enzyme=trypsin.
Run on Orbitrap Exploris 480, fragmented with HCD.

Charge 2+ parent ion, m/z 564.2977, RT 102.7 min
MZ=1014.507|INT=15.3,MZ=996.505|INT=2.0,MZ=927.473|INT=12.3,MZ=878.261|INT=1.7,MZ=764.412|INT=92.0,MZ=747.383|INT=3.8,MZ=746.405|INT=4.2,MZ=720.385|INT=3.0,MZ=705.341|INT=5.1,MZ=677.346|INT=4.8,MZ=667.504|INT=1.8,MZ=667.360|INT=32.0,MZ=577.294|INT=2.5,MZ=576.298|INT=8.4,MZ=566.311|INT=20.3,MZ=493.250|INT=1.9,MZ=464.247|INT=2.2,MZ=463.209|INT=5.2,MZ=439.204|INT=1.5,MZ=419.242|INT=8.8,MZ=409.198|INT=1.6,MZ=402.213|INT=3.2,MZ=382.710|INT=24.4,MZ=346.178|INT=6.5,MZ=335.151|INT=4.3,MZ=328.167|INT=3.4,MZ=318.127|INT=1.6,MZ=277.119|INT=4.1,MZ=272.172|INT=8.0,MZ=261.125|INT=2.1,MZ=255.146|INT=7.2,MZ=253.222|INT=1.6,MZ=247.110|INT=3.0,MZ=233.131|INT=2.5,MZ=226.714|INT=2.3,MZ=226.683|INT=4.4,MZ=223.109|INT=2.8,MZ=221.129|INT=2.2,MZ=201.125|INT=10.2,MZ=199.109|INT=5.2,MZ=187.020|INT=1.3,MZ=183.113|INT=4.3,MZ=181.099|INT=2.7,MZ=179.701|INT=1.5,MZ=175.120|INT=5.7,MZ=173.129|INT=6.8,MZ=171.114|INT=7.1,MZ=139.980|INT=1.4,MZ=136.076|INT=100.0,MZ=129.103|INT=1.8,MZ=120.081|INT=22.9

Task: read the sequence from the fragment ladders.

The neutral mass of the precursor (m/z 564.2977, 2+) is 1126.581 Da.

y series (read from the C-terminus; start 19.018, water plus a proton):
y1 175.120: +156.102 = R
y2 272.172: +97.052 = P
y3 419.242: +147.070 = F
y4 566.311: +147.069 = F
y5 667.360: +101.049 = T
y6 764.412: +97.052 = P
y7 927.473: +163.061 = Y
y8 1014.507: +87.034 = S
The last y ion falls 113.08 short of MH+, which corresponds to L/I

The matched peptide reads LSYPTFFPR and has a calculated mass of 1126.581 Da. The steps do not tell L from I, so the letters chosen there are not shown by the ladders.

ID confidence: 0.99
Matched peaks:
175.120  y1
272.172  y2
419.242  y3
566.311  y4
667.360  y5
764.412  y6
382.710  y6(2+)
927.473  y7
464.247  y7(2+)
1014.507  y8
201.125  b2
255.146  y2-17
402.213  y3-17
746.405  y6-18
747.383  y6-17
996.505  y8-18
183.113  b2-18
346.178  b3-18
173.129  a2
171.114  PT-28 internal
181.099  PT-18 internal
199.109  PT internal
233.131  YP-28 internal
261.125  YP internal
493.250  PTFF internal
120.081  F immonium
136.076  Y immonium